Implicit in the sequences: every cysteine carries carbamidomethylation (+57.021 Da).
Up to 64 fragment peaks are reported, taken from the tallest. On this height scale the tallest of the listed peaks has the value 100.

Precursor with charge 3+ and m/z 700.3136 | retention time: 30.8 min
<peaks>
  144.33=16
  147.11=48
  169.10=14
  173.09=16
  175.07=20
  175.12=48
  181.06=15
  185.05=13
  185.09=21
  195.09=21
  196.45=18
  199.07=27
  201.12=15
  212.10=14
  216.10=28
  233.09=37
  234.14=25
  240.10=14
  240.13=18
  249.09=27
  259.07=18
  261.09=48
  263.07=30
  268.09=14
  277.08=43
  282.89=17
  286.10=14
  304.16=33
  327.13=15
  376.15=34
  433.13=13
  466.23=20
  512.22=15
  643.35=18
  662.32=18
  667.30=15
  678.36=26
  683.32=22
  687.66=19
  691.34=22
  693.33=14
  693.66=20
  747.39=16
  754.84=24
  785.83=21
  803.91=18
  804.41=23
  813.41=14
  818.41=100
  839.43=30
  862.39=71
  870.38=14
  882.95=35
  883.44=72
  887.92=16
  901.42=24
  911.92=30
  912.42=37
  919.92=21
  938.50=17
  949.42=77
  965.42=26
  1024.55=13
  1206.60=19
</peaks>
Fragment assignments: y1 +K at 147.11, y2 +S at 234.14, y4 +MT at 466.23, y9 at 949.42, y15^2 at 754.84, y17^2 +SQ at 862.39, y18^2 +V at 911.92, b2 +M(ox)E at 277.08, b3 +V at 376.15, b2-H2O at 259.07, a2 at 249.09, internal-PAA at 240.13, y18^2 isotope at 912.42
Proposed sequence: M(ox)EVSQGESSAKPAAEDMTSK (0.90)
Intensity explained: 28%
Bonds covered: 7 of 19
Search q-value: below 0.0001
Source protein: type I protein arginine methyltransferase (PRMT1, A0A671YIK0)
Protein positions: 8-27
Species: Sparus aurata
Neutral mass: 2097.919 Da
Order not fixed by the main ion series: M1-E2, S4-Q5, G6-K11, P12-D16, M17-T18

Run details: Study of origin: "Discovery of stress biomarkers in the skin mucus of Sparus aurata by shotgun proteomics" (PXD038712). Organism of origin: Sparus aurata. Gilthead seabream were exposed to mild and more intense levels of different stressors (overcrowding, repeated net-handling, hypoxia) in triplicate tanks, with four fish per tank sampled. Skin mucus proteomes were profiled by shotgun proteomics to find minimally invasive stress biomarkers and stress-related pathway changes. Conditions of this sample: material: skin mucus; treatment: hypoxia. Proteins were digested with trypsin. Measured on Q Exactive.